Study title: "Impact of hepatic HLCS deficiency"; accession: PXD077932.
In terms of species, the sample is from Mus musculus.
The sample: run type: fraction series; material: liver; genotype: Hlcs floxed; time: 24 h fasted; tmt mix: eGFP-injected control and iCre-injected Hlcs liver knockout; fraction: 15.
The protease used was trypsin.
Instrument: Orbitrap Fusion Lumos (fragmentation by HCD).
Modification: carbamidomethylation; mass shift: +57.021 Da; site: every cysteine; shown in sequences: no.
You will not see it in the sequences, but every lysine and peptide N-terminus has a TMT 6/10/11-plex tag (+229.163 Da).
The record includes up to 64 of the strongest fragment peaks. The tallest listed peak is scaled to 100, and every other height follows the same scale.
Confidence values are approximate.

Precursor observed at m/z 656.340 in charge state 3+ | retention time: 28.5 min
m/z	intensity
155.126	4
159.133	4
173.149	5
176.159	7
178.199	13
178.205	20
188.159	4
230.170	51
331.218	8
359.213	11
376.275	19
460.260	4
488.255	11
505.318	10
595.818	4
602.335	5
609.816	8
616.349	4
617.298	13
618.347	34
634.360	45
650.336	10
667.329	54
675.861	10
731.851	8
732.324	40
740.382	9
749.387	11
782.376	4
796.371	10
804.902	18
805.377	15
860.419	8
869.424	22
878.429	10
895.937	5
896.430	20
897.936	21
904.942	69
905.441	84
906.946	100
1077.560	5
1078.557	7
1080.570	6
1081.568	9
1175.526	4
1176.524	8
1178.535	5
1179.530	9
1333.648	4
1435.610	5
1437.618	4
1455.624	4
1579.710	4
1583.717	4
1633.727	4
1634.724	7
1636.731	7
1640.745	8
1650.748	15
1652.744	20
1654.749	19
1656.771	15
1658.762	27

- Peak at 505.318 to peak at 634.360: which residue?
  A difference of 129.042 is observed; it matches glutamate (E), residue mass 129.043.

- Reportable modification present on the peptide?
  Modifications to report: none.

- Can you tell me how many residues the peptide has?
  Its length is 10 residues.

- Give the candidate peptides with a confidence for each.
  EEEDKEDEEK, almost certain, 99%

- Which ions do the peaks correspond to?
  376.28 = y1 +K; 505.32 = y2 +E; 634.36 = y3 +E; 749.39 = y4 +D; 878.43 = y5 +E; 618.35 = y6²⁺ +K; 675.86 = y7²⁺ +D; 740.38 = y8²⁺ +E; 804.90 = y9²⁺ +E; 359.21 = b1 +E; 488.26 = b2 +E; 617.30 = b3 +E; 732.32 = b4 +D; 609.82 = b6²⁺ +KE; 1333.65 = b7 +D; 667.33 = b7²⁺; 731.85 = b8²⁺ +E; 796.37 = b9²⁺ +E; 616.35 = y3-H2O; 860.42 = y5-H2O; 331.22 = a1; 460.26 = a2; 650.34 = parent-H2O³⁺; 602.34 = internal EDK; 230.17 = whole tag